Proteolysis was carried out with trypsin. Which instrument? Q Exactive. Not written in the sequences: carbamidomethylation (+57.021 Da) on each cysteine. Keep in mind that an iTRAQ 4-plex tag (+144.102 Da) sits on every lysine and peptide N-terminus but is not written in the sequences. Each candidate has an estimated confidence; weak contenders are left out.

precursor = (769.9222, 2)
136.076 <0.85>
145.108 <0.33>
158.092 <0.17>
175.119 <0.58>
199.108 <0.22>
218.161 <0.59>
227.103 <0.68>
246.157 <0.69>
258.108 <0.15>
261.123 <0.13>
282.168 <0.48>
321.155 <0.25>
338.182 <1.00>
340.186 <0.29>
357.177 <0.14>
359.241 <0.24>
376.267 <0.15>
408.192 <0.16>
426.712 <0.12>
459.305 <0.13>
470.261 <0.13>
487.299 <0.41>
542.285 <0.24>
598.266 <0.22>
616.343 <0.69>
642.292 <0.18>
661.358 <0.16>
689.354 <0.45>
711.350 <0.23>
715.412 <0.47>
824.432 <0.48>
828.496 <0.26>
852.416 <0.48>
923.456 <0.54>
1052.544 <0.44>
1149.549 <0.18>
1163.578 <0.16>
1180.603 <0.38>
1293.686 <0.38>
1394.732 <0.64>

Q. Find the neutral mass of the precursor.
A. Evaluating 2 × (m/z − 1.00728) gives 1537.830 Da.

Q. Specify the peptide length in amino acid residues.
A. Its length is 11 residues.

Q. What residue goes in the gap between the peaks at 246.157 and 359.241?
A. The gap is 113.084, which matches leucine or isoleucine (L/I), residue mass 113.084.

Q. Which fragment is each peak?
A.
imm(Y): 136.076
whole tag: 145.108
y1-NH3: 158.092
y1: 175.119
a1: 218.161
b1: 246.157
internal-QE: 258.108
y2-NH3: 321.155
y2: 338.182
internal-QEV: 357.177
b2: 359.241
a3: 459.305
internal-LQEV: 470.261
b3: 487.299
y4: 598.266
b4: 616.343
y5: 711.350
b5: 715.412
y6: 824.432
b6: 828.496
y8: 1052.544
y9-NH3: 1163.578
y9: 1180.603
y10: 1293.686

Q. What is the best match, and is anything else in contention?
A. TLQEVLIMEYR
Certainty: 99%

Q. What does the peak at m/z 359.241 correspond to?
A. What appears at m/z 359.241 is b2, namely the first 2 residues (TL), charge 1+.

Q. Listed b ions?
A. b1, b2, b3, b4, b5 and b6.